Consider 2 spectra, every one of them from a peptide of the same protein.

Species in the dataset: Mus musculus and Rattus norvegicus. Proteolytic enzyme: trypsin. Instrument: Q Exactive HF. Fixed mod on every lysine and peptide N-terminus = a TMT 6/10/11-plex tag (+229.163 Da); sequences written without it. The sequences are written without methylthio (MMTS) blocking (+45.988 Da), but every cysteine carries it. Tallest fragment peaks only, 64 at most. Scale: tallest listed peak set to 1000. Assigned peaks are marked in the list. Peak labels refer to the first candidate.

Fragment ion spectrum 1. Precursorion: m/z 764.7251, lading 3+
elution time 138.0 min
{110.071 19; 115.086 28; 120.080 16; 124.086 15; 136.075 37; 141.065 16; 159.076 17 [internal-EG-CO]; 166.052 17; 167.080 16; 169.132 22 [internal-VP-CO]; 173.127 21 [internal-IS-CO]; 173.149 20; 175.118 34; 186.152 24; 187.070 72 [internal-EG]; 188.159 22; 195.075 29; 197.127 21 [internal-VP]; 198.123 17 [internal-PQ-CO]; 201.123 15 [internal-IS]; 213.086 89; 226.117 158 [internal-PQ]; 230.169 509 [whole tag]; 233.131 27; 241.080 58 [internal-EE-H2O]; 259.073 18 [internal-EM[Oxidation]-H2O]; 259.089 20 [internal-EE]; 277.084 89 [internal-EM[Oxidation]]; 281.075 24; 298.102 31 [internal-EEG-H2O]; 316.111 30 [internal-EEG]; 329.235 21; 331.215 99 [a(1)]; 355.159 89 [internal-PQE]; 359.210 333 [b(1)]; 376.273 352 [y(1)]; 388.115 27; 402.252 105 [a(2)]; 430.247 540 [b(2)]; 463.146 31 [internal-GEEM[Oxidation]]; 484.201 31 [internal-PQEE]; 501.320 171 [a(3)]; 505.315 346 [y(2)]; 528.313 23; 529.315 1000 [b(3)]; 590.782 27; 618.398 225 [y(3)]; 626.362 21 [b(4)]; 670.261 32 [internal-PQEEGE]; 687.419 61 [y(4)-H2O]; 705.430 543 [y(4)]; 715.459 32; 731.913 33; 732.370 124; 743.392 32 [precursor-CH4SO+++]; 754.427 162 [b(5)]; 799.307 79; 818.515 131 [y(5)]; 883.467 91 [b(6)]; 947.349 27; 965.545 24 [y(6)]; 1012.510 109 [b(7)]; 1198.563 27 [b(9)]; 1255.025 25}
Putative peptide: EAVPQEEGEEM[Oxidation]ISLEK
Estimated confidence: 99%

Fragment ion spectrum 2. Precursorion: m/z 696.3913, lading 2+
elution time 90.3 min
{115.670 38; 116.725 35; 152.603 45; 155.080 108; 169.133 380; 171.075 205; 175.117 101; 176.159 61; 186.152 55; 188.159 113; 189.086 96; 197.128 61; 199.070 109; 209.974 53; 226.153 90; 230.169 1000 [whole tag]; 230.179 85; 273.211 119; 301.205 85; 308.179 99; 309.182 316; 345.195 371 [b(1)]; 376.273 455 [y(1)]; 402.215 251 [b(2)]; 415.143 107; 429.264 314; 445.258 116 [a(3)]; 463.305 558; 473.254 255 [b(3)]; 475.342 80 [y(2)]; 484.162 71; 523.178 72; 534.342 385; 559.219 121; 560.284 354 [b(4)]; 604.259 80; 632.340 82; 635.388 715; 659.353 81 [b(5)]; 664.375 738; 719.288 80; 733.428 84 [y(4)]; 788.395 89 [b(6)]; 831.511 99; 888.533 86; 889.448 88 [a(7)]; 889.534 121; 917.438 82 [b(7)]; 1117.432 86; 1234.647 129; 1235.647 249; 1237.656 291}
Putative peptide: DGASVEEVK
Estimated confidence: 99%

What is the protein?
Nuclear autoantigenic sperm protein (Nasp, Q66HD3, Rattus norvegicus).

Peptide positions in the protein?
EAVPQEEGEEMISLEK (255-270), DGASVEEVK (395-403).

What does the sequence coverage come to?
25 out of 776 residues (3%).